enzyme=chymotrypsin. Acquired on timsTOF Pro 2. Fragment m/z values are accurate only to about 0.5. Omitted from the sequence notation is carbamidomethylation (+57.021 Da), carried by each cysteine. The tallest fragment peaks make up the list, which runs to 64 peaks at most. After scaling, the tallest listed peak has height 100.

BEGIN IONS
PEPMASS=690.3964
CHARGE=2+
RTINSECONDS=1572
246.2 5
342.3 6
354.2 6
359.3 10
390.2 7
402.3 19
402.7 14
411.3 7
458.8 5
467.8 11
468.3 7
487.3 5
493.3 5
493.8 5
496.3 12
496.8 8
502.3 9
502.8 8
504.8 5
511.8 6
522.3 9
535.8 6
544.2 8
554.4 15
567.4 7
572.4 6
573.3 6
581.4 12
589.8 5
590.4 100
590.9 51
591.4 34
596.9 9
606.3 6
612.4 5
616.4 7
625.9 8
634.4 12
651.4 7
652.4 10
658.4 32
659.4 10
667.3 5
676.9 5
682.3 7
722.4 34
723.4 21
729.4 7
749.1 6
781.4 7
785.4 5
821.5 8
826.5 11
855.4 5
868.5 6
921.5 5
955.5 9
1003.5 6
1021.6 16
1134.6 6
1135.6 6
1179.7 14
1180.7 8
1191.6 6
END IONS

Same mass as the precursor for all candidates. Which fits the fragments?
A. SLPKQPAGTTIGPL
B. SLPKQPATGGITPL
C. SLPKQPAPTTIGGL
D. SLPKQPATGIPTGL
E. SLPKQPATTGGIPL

C, peptide SLPKQPAPTTIGGL.

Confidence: very strong, 99%
Ion assignments: 246.2 is y3, 342.3 is y4-NH3, 359.3 is y4, 554.4 is b5, 581.4 is y12-H2O(2+), 590.4 is y12(2+), 634.4 is b6-NH3, 651.4 is b6, 658.4 is y7, 659.4 is y7+i, 722.4 is b7, 723.4 is b7+i, 729.4 is y8, 826.5 is y9, 1003.5 is b10-H2O, 1021.6 is b10, 1134.6 is b11, 1179.7 is y12, 1180.7 is y12+i, 1191.6 is b12